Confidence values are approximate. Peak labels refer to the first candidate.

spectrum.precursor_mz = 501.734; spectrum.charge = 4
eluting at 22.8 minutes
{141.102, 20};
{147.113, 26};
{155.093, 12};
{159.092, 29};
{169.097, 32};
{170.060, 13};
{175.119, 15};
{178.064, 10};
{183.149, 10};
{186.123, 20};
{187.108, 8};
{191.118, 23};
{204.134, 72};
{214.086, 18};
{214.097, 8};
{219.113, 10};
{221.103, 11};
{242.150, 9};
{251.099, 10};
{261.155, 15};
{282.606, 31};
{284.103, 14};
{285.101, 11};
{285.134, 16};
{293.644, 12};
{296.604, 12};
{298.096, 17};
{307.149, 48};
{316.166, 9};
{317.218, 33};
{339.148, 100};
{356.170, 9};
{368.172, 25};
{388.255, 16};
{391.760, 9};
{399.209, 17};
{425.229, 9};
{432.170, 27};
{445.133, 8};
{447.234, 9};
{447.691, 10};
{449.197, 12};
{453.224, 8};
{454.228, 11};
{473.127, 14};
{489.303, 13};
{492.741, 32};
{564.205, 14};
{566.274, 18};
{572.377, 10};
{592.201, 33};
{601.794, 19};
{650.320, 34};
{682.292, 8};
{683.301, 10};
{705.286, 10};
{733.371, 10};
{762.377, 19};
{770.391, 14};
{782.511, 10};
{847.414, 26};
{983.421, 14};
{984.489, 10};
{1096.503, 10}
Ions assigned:
147.113  y1
204.134  y2
317.218  y3
388.255  y4
489.303  y5
733.371  y7
847.414  y8
492.741  y9++
566.274  y10++
601.794  y11++
650.320  y12++
432.170  b3
592.201  b4
296.604  b4++
705.286  b5
186.123  y2-H2O
187.108  y2-NH3
368.172  b3-CH4SO
564.205  a4
242.150  int ALG
316.166  int PAF
356.170  int AFH
445.133  int M[+15.9949]HC[+57.0215]
453.224  int PAFH
682.292  int PAFHND
Ranking:
1. FM[+15.9949]HC[+57.0215]LPAFHNDETALGK (prob. 99%)
Mods: oxidation on M2 and carbamidomethylation on C4 | Calculated mass: 2002.9030 Da | Intensity explained: 43% | Bond coverage: 13 of 16 | Species: Aliivibrio salmonicida | Observed mass: 2002.907 Da

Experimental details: Organism: Aliivibrio salmonicida LFI1238. The sample: strain: LFI1238; medium: minimal medium with 1% beta-chitin as sole carbon source; time: mid-exponential phase. Digested with trypsin. Acquisition details: instrument Q Exactive, fragmentation HCD.